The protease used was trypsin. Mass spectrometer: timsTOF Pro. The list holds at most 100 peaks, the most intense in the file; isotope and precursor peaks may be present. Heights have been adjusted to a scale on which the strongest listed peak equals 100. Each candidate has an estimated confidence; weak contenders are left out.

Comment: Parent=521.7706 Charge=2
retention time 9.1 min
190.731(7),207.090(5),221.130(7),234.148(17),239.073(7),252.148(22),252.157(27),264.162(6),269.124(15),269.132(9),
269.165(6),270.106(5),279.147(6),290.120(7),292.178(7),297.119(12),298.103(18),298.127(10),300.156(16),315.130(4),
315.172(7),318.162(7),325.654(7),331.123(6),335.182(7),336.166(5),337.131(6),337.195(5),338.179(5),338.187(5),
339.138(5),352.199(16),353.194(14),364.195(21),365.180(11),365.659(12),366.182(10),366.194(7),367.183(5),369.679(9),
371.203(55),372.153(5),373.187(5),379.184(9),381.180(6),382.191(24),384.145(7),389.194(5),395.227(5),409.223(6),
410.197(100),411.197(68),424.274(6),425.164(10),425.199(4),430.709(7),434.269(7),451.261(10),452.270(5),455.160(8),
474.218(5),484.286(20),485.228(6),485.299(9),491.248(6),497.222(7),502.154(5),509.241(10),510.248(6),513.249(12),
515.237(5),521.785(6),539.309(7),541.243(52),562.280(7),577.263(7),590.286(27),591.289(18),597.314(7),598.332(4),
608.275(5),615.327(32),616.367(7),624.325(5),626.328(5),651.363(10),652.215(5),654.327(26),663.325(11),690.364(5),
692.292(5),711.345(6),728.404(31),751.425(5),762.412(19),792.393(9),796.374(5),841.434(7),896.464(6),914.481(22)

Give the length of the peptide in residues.
Residues: 9.

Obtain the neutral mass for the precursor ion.
A neutral mass of 1041.527 Da follows from (m/z − 1.00728) × 2.

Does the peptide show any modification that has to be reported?
Modifications to report: none.

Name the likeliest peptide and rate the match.
1) QGEIMLHSK (99%)

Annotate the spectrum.
b4-H2O (410.197) | y3 (371.203) | b5-H2O (541.243) | y5 (615.327) | y6 (728.404) | b6-H2O (654.327) | internal-MLH (382.191) | y8 (914.481) | y4 (484.286) | b3-NH3 (298.103) | y2 (234.148) | internal-GEI (300.156) | y3-H2O (353.194) | precursor-NH3^2 (513.249) | b3-H2O (297.119) | y5-H2O (597.314) | y8-H2O (896.464) | b3 (315.130)

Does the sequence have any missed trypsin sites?
No missed sites.

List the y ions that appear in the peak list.
y2, y3, y4, y5, y6 and y8.

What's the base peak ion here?
The peak at m/z 410.197 is b4-H2O: the first 4 residues (QGEI), charge 1+ after loss of water.

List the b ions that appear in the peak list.
b3.